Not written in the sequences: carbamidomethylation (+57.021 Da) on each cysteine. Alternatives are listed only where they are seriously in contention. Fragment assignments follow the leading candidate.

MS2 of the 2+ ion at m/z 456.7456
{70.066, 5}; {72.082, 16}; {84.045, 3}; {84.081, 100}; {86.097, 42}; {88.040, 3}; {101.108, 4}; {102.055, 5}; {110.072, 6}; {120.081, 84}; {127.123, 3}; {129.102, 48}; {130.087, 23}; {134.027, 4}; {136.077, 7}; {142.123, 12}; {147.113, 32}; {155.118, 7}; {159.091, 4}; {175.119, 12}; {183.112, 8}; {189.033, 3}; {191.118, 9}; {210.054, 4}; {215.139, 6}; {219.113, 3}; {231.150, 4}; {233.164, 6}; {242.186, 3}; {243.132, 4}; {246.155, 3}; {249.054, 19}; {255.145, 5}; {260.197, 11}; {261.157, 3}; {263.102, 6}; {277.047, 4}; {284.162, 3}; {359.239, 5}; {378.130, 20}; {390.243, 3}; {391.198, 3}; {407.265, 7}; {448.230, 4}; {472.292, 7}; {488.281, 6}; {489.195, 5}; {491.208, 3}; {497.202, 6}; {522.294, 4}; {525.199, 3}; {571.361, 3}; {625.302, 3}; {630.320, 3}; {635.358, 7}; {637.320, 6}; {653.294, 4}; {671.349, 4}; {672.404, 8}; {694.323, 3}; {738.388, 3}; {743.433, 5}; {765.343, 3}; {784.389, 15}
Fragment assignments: 84.08 [Imm-K-NH3], 86.10 [Imm-L/I], 88.04 [Imm-D], 101.11 [a1], 120.08 [Imm-F], 129.10 [y1-H2O], 130.09 [y1-NH3], 147.11 [y1], 242.19 [y2-H2O], 260.20 [y2], 378.13 [int(FDD)], 390.24 [y3-NH3], 391.20 [b3], 407.27 [y3], 448.23 [precursor-NH3++], 489.20 [b4-NH3], 522.29 [y4], 525.20 [int(FDDF)], 625.30 [a5], 637.32 [y5], 653.29 [b5], 784.39 [y6]
Best candidate: KFDDFLK - high, 99%
PTMs: none | Chemical formula: C44H65N9O12 | Calculated mass: 911.4753 Da | Precursor error: +1.5 ppm | Cleavages seen: 6 of 6 | Protein: Spectrin alpha chain (spc-1, Q21408) | Precursor neutral mass: 911.477 Da | Residues whose order the peaks leave open: none

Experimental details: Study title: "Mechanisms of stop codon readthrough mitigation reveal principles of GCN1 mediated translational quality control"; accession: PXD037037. Organisms in this study: Caenorhabditis elegans and Homo sapiens. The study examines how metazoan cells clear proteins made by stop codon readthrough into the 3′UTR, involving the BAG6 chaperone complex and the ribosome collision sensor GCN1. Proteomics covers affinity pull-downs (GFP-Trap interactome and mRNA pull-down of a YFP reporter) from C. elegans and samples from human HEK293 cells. The protein sample was treated with trypsin for digestion. Instrument used: Q Exactive HF. Fragmentation used: HCD.